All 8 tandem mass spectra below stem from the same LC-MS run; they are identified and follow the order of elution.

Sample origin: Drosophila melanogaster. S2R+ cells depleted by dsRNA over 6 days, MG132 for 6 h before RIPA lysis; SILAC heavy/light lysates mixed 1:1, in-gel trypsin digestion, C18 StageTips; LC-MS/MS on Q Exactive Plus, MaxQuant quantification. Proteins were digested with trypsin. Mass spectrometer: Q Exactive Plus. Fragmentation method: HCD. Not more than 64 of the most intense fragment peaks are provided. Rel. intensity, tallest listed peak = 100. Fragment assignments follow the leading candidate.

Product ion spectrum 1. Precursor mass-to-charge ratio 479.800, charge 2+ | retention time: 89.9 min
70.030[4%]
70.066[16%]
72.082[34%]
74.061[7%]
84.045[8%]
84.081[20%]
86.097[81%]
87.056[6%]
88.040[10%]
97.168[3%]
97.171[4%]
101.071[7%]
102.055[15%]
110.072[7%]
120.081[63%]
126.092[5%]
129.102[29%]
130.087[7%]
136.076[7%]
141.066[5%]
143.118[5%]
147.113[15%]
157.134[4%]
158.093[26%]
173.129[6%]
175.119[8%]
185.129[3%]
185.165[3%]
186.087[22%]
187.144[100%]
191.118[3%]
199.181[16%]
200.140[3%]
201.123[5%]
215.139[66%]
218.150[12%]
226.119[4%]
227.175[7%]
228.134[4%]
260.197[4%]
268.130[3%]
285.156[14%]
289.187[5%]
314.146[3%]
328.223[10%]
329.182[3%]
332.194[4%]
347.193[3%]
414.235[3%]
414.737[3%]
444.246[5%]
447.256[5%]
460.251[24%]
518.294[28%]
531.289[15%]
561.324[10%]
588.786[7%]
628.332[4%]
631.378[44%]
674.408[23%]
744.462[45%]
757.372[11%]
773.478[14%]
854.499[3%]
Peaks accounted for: 147.11 is y1; 218.15 is y2; 289.19 is y3; 447.26 is y5; 518.29 is y6; 631.38 is y7; 744.46 is y8; 215.14 is b2; 328.22 is b3; 129.10 is y1-H2O; 130.09 is y1-NH3; 200.14 is y2-H2O; 201.12 is y2-NH3; 74.06 is a1; 187.14 is a2; 157.13 is internal-IA-CO; 185.13 is internal-IA; 199.18 is internal-LI-CO; 227.18 is internal-LI; 84.08 is imm K-NH3; 86.10 is imm L/I
Top candidate: TLIIASAAAK
Certainty: 99%
Mods: none
Matched intensity: 54%
Precursor neutral mass: 957.585 Da
Likely co-fragmented peptide: NAVLTLEAK (2+), giving 186.09 is b2; 285.16 is b3; 347.19 is y3; 561.32 is y5; 674.41 is y6; 773.48 is y7

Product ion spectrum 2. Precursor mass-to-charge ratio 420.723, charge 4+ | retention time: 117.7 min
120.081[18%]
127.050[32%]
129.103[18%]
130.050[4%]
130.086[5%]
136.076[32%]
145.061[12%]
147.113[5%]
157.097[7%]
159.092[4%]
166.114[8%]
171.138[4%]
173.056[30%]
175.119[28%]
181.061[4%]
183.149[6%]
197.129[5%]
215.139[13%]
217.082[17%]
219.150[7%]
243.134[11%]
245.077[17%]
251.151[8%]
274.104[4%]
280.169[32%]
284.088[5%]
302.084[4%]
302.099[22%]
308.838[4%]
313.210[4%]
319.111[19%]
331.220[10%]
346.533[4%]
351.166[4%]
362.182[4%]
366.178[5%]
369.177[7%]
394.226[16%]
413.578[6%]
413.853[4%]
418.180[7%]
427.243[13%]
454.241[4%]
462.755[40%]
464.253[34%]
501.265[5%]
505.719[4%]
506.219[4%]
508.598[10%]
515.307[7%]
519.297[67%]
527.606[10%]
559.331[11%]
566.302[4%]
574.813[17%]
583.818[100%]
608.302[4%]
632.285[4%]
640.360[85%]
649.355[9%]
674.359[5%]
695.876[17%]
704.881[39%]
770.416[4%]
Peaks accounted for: 175.12 is y1; 331.22 is y2; 166.11 is y2^2+; 559.33 is y4; 280.17 is y4^2+; 674.36 is y5; 394.23 is y6^2+; 462.76 is y7^2+; 308.84 is y7^3+; 519.30 is y8^2+; 346.53 is y8^3+; 583.82 is y9^2+; 640.36 is y10^2+; 427.24 is y10^3+; 704.88 is y11^2+; 508.60 is y12^3+; 527.61 is y13^3+; 157.10 is b2; 313.21 is y2-H2O; 770.42 is y6-NH3; 454.24 is y7-NH3^2+; 574.81 is y9-H2O^2+; 695.88 is y11-H2O^2+; 129.10 is a2; 145.06 is internal-GD-CO; 173.06 is internal-GD; 215.14 is internal-EL-CO; 217.08 is internal-DE-CO; 243.13 is internal-EL; 245.08 is internal-DE; 251.15 is internal-LH; 284.09 is internal-GDE-H2O; 302.10 is internal-GDE; 366.18 is internal-HID
Top candidate: VGDELELHIDVERR
Certainty: 99%
Mods: none
Matched intensity: 73%
Precursor neutral mass: 1678.863 Da

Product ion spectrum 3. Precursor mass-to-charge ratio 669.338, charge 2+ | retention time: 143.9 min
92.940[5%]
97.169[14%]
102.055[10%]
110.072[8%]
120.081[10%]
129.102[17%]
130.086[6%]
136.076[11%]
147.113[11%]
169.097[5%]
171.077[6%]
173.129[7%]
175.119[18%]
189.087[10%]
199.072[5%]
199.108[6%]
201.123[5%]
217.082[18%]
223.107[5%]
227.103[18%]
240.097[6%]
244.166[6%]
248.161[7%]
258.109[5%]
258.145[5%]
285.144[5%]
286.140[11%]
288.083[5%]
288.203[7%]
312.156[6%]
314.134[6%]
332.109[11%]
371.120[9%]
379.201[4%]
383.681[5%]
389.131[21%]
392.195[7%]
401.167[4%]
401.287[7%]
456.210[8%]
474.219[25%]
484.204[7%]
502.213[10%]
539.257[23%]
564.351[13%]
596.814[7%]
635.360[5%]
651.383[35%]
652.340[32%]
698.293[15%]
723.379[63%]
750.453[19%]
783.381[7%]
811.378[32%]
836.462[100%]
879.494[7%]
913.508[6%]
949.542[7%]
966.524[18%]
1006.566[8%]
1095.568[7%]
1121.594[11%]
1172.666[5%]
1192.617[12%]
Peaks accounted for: 175.12 is y1; 539.26 is y4; 652.34 is y5; 723.38 is y6; 836.46 is y7; 949.54 is y8; 1006.57 is y9; 1121.59 is y10; 217.08 is b2; 332.11 is b3; 389.13 is b4; 502.21 is b5; 199.07 is b2-H2O; 371.12 is b4-H2O; 484.20 is b5-H2O; 189.09 is a2; 474.22 is a5; 173.13 is internal-LS-CO; 201.12 is internal-LS; 286.14 is internal-DGI; 288.08 is internal-DDG; 401.17 is internal-DDGI; 136.08 is imm Y
Top candidate: TDDGILALSNYR
Certainty: 99%
Mods: none
Matched intensity: 52%
Precursor neutral mass: 1336.661 Da

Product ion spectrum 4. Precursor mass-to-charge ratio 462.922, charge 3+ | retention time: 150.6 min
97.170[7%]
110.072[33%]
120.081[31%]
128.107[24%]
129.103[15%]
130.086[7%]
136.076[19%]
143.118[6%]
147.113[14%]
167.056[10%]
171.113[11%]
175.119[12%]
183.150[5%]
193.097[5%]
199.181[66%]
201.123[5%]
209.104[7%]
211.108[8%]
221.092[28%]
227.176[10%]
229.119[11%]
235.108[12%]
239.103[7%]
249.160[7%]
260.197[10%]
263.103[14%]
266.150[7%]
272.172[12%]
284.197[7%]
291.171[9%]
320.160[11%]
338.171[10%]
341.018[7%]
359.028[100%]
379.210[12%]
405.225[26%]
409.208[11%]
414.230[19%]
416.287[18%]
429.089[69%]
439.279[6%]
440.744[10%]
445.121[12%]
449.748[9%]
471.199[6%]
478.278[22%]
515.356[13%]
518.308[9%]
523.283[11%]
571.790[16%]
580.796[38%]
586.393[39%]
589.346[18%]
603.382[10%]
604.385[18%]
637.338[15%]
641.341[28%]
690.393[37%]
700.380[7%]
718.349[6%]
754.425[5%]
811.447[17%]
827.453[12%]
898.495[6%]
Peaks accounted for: 175.12 is y1; 272.17 is y2; 518.31 is y4; 589.35 is y5; 690.39 is y6; 827.45 is y7; 414.23 is y7^2+; 898.50 is y8; 449.75 is y8^2+; 523.28 is y9^2+; 580.80 is y10^2+; 637.34 is y11^2+; 227.18 is b2; 405.23 is y7-H2O^2+; 440.74 is y8-H2O^2+; 571.79 is y10-H2O^2+; 199.18 is a2; 320.16 is internal-TAF; 471.20 is internal-DFAH; 110.07 is imm H; 120.08 is imm F
Top candidate: LIDFAHTAFVPR
Certainty: 99%
Mods: none
Matched intensity: 38%
Precursor neutral mass: 1385.744 Da
Likely co-fragmented peptide: LGLYVFGR (2+), giving 171.11 is b2; 284.20 is b3; 379.21 is y3; 478.28 is y4; 641.34 is y5; 754.43 is y6; 811.45 is y7

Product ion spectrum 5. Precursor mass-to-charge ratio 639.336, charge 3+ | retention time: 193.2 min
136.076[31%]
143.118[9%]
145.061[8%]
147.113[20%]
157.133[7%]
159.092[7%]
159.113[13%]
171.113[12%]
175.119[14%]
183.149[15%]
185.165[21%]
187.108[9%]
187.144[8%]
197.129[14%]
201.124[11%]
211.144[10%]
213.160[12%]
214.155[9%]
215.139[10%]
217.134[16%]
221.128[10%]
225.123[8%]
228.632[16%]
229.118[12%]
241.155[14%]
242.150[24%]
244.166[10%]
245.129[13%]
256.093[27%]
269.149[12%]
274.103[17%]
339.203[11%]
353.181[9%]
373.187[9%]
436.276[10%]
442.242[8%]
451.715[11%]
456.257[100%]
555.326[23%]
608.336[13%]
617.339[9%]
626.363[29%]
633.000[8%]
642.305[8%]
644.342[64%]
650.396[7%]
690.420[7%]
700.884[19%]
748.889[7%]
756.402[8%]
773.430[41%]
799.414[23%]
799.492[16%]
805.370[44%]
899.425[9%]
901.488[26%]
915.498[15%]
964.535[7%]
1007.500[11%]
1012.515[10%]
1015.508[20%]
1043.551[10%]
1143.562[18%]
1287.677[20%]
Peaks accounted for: 175.12 is y1; 456.26 is y4; 228.63 is y4^2+; 555.33 is y5; 626.36 is y6; 773.43 is y7; 901.49 is y8; 642.31 is b4; 805.37 is b5; 451.72 is b6^2+; 1015.51 is b7; 1143.56 is b8; 756.40 is y7-NH3; 442.24 is y8-H2O^2+; 211.14 is b2-NH3; 339.20 is internal-PIQ; 136.08 is imm Y; 159.09 is imm W
Top candidate: KVWC[Nethylmaleimide]YPIQFAVPSPR
Certainty: 99%
Mods: N-ethylmaleimide on C4
Matched intensity: 40%
Precursor neutral mass: 1914.986 Da

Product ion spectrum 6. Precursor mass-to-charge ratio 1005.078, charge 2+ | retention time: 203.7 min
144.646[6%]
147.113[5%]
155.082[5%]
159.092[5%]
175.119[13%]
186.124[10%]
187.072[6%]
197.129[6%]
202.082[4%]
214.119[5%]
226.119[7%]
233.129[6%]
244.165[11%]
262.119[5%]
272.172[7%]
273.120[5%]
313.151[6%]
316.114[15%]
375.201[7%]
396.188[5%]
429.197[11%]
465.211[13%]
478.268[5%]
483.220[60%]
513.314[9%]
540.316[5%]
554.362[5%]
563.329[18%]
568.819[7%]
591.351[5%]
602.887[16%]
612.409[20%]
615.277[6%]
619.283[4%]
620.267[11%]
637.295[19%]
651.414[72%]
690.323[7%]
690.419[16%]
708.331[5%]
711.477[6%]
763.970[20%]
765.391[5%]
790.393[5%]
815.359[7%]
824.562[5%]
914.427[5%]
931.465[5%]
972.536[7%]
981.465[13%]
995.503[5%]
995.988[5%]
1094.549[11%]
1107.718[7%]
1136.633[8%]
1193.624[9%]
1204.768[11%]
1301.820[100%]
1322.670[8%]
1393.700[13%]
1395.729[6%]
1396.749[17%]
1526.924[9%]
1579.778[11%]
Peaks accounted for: 147.11 is y1; 612.41 is y6; 711.48 is y7; 824.56 is y8; 1107.72 is y11; 554.36 is y11^2+; 1204.77 is y12; 602.89 is y12^2+; 1301.82 is y13; 651.41 is y13^2+; 1526.92 is y16; 763.97 is y16^2+; 396.19 is b4; 483.22 is b5; 637.30 is b7; 708.33 is b8; 465.21 is b5-H2O; 619.28 is b7-H2O; 620.27 is b7-NH3; 690.32 is b8-H2O; 155.08 is internal-PG; 197.13 is internal-VP; 202.08 is internal-NS; 226.12 is internal-PGA; 273.12 is internal-ANS; 313.15 is internal-SPGA; 478.27 is internal-PPPSV; 591.35 is internal-PPPSVI
Top candidate: [Gln->pyro-Glu]-QVANSPGAPPPSVIVPVGVLK
Certainty: 99%
Mods: cyclisation to pyroglutamate on the N-terminus
Matched intensity: 59%
Precursor neutral mass: 2008.141 Da

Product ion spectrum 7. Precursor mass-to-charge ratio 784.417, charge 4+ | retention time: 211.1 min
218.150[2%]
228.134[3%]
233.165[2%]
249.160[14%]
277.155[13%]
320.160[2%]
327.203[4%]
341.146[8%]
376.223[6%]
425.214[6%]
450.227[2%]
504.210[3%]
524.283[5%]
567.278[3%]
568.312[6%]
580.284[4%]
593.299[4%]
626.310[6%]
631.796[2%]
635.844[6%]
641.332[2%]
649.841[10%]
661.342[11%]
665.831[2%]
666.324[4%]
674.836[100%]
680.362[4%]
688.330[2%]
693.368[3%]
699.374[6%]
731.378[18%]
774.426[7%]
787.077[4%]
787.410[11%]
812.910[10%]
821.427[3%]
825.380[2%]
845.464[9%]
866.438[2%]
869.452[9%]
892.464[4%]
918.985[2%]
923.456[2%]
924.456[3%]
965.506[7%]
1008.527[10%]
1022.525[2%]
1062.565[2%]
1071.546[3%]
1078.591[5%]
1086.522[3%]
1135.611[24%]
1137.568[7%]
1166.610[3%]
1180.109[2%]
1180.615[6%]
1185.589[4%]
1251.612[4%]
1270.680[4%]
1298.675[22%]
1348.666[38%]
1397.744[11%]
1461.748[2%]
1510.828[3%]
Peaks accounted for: 425.21 is y3; 524.28 is y4; 661.34 is y5; 774.43 is y6; 845.46 is y7; 1008.53 is y8; 1137.57 is y9; 1251.61 is y10; 626.31 is y10^2+; 1348.67 is y11; 674.84 is y11^2+; 450.23 is y11^3+; 1461.75 is y12; 731.38 is y12^2+; 812.91 is y13^2+; 869.45 is y14^2+; 918.99 is y15^2+; 327.20 is b3; 965.51 is b9; 1078.59 is b10; 1135.61 is b11; 568.31 is b11^2+; 1298.68 is b12; 649.84 is b12^2+; 1397.74 is b13; 699.37 is b13^2+; 1510.83 is b14; 665.83 is y11-H2O^2+; 666.32 is y11-NH3^2+; 641.33 is b12-NH3^2+; 1270.68 is a12; 228.13 is internal-LN; 249.16 is internal-LY-CO; 277.16 is internal-LY; 320.16 is internal-GYV; 341.15 is internal-PNE; 376.22 is internal-YVL; 504.21 is internal-PNEY; 688.33 is internal-PNEYAL
Top candidate: VLNITHTGELGYVLYIPNEYALHVYSR
Certainty: 90%
Mods: none
Matched intensity: 82%
Precursor neutral mass: 3133.639 Da

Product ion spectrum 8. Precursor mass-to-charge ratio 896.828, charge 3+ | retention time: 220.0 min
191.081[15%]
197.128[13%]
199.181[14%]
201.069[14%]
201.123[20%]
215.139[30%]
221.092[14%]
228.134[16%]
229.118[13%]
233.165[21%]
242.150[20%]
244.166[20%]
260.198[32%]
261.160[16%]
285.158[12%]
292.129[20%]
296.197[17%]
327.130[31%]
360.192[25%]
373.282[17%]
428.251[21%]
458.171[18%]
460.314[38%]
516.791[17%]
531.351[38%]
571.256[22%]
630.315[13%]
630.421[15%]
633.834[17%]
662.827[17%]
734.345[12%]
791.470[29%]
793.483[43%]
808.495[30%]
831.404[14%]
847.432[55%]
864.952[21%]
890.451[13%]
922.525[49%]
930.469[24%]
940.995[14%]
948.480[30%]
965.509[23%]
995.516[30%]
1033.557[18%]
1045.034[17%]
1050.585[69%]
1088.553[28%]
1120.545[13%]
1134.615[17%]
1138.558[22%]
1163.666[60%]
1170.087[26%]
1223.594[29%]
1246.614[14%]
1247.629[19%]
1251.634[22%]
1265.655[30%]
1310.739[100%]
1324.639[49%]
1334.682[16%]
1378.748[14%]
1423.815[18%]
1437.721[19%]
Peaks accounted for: 260.20 is y2; 373.28 is y3; 460.31 is y4; 531.35 is y5; 630.42 is y6; 793.48 is y7; 922.53 is y8; 1050.59 is y9; 1163.67 is y10; 1310.74 is y11; 1423.82 is y12; 941.00 is y16^2+; 215.14 is b2; 428.25 is b4; 808.50 is b8; 1134.62 is b11; 1265.66 is b12; 1378.75 is b13; 1033.56 is y9-NH3; 516.79 is y9-H2O^2+; 197.13 is b2-H2O; 296.20 is b3-H2O; 791.47 is b8-NH3; 201.12 is internal-TV; 228.13 is internal-NL; 233.17 is internal-IF-CO; 242.15 is internal-IQ; 261.16 is internal-IF; 285.16 is internal-NLG; 327.13 is internal-PDN; 458.17 is internal-PDNM; 571.26 is internal-PDNMI
Top candidate: ITVNLGPIPDNMIFIQEYVASLLK
Certainty: 99%
Mods: none
Matched intensity: 57%
Precursor neutral mass: 2687.462 Da